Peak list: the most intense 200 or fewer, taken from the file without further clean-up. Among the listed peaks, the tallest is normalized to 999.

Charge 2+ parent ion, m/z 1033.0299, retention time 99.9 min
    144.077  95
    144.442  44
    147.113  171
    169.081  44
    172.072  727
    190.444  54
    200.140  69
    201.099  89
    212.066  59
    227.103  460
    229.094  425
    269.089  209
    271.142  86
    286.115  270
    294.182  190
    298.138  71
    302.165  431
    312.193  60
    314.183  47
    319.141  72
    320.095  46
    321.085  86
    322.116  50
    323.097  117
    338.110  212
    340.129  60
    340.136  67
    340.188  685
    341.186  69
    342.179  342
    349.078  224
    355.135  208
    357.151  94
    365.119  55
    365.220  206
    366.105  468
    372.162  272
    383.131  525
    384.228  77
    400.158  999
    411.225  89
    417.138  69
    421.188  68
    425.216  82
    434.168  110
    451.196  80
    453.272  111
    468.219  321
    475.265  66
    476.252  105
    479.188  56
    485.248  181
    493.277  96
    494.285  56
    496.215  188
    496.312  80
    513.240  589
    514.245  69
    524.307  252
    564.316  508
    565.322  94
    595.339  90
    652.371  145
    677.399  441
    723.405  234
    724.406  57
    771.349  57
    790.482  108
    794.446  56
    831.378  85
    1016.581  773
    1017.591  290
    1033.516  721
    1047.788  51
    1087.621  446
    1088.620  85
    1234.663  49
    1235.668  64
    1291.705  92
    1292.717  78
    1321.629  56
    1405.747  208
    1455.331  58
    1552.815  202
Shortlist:
* (carb)-QNNIFNGFAPEILAQAFK [probable, 90%]
Mods: carbamylation on the N-terminus
Molecular formula: C95H141N25O27
Calculated monoisotopic mass: 2064.0429 Da
Error: +1.1 ppm
Cleavages seen: 16 of 17
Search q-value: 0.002
Species: Arabidopsis thaliana
Fragment ions:
147.113 y1
294.182 y2
365.220 y3
493.277 y4
564.316 y5
677.399 y6
790.482 y7
1016.581 y9
1087.621 y10
1291.705 y12
1405.747 y13
1552.815 y14
172.072 b1
286.115 b2
400.158 b3
513.240 b4
831.378 b7
475.265 y4-H2O
476.252 y4-NH3
269.089 b2-NH3
383.131 b3-NH3
496.215 b4-NH3
144.077 a1
372.162 a3
485.248 a4
201.099 int(NN-CO)
227.103 int(PE)
229.094 int(NN)
271.142 int(AQA)
298.138 int(APE)
319.141 int(FNG)
340.188 int(PEI)
342.179 int(NNI)
384.228 int(LAQA)
411.225 int(APEI)
453.272 int(PEIL)
524.307 int(PEILA)
652.371 int(PEILAQ)
494.285 y4 iso1
514.245 b4 iso1
565.322 y5 iso1
1017.591 y9 iso1
1088.620 y10 iso1
1292.717 y12 iso1

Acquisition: The sample was obtained from Arabidopsis thaliana. Recorded for this sample: strain: Col-0; genotype: wild type; extract: heat-stable protein fraction. Protease: trypsin. The mass spectrometer used was Q Exactive HF, with HCD as the fragmentation method.